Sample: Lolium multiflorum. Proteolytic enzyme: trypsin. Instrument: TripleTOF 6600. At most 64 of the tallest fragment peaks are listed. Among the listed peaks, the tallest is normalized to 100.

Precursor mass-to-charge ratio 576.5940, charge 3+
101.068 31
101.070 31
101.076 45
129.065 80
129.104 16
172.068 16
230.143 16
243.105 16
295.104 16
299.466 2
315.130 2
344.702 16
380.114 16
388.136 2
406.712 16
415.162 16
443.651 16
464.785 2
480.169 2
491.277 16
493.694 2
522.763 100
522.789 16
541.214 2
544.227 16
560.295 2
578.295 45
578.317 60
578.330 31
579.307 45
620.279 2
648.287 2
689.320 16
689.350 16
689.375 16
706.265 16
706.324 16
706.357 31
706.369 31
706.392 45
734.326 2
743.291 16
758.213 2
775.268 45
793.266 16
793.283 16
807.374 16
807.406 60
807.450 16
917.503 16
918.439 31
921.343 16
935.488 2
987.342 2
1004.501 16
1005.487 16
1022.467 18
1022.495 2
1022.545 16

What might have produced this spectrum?
GANGDGSM[Oxidation]SQTQSGSTVK (confidence 90%)

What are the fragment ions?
{"129.065": "b2", "578.317": "y6", "807.406": "y8", "775.268": "b9-H2O", "101.070": "a2", "706.369": "y7", "918.439": "y9-NH3", "129.104": "y1-H2O", "172.068": "int(NG)", "243.105": "b3", "415.162": "b5", "491.277": "y5", "689.350": "y7-NH3", "706.265": "b8", "706.324": "y14-NH3^2+", "793.283": "b9", "917.503": "y9-H2O", "921.343": "b10", "1004.501": "y10-H2O", "1005.487": "y10-NH3", "541.214": "b7-H2O", "560.295": "y6-H2O", "620.279": "y12-NH3^2+", "648.287": "y13-H2O^2+", "734.326": "y15-H2O^2+", "935.488": "y9", "1022.495": "y10"}

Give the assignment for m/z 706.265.
m/z 706.265, ion b8, the first 8 residues (GANGDGSM), charge 1+.

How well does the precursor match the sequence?
The calculated m/z comes out at 576.5882, for an error of +10.0 ppm.

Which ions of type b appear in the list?
b2, b3, b5, b8, b9 and b10.

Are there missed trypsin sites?
There are none.